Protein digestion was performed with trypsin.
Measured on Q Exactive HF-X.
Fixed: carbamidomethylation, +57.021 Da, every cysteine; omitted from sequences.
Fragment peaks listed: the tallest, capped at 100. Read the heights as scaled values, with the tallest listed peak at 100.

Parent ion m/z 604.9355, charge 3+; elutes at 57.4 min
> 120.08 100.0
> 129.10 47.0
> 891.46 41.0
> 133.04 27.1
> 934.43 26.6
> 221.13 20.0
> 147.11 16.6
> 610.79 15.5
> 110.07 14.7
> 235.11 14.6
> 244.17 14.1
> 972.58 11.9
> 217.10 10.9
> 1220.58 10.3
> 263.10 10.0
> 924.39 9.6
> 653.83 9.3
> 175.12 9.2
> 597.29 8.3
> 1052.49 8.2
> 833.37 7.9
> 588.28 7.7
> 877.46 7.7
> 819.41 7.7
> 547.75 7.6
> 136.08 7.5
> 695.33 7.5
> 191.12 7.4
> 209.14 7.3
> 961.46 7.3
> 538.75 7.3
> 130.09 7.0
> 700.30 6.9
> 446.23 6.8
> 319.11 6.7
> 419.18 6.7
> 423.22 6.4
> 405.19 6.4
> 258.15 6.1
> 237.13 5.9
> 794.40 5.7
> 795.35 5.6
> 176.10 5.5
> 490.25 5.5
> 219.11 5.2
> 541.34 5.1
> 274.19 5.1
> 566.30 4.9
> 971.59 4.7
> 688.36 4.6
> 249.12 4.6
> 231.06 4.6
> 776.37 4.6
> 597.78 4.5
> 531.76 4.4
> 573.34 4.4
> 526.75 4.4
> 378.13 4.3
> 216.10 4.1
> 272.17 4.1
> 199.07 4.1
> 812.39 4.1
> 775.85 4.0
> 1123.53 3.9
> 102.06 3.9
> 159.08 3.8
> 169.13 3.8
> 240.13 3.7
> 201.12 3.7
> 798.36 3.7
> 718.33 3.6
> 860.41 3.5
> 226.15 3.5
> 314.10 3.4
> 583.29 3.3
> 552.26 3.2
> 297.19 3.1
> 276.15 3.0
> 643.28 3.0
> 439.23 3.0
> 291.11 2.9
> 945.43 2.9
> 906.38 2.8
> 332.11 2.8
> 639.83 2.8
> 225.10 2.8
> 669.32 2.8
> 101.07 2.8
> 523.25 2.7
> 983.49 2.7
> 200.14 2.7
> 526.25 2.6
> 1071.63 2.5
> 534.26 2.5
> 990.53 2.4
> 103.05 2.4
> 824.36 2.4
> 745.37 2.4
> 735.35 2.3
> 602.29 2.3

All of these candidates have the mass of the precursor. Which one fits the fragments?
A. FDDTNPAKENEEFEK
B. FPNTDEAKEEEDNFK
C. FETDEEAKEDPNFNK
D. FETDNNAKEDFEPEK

A, peptide FDDTNPAKENEEFEK. How many b and y ions does each candidate match? 16 for A, 3 for B, 4 for C and 4 for D.

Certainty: confident, 99%
Labelled peaks:
imm(E): 102.06
imm(F): 120.08
y1-H2O: 129.10
y1-NH3: 130.09
y1: 147.11
a2: 235.11
y2-H2O: 258.15
b2: 263.10
y2: 276.15
internal-PAK: 297.19
internal-DDT-H2O: 314.10
internal-DDT: 332.11
b3: 378.13
y3: 423.22
y8++: 526.75
y4-H2O: 534.26
y4: 552.26
y10-NH3++: 602.29
y10++: 610.79
internal-PAKENE: 669.32
y12++: 718.33
y13++: 775.85
y6: 795.35
y14-H2O++: 824.36
y14++: 833.37
y7-H2O: 906.38
y7: 924.39
y8: 1052.49
y9: 1123.53
y10: 1220.58
Probable co-eluting peptide: FKDMDEVVAR (2+, m/z 605.30): y1 175.12, y5 573.34, y6 688.36, y7 819.41, y8 934.43